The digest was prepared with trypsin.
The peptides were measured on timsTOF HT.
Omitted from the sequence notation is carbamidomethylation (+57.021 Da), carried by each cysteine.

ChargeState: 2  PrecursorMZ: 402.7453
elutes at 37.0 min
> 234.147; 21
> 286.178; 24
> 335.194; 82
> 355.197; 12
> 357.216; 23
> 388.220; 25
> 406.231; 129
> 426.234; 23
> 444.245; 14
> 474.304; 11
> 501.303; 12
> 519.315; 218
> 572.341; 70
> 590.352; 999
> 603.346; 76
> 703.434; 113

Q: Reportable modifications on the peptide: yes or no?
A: No modifications to list.

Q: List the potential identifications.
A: TLALATSK 99%

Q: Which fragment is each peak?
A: 234.147 y2; 286.178 b3; 335.194 y3; 357.216 int ALAT; 388.220 y4-H2O; 406.231 y4; 501.303 y5-H2O; 519.315 y5; 572.341 y6-H2O; 590.352 y6; 703.434 y7

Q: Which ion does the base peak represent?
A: Assignment for m/z 590.352: y6, i.e. the last 6 residues (ALATSK), charge 1+.

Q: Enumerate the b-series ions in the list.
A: b3.

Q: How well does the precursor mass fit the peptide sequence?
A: The calculated m/z is 402.7449, so the error is +1.0 ppm.

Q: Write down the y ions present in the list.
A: y2, y3, y4, y5, y6 and y7.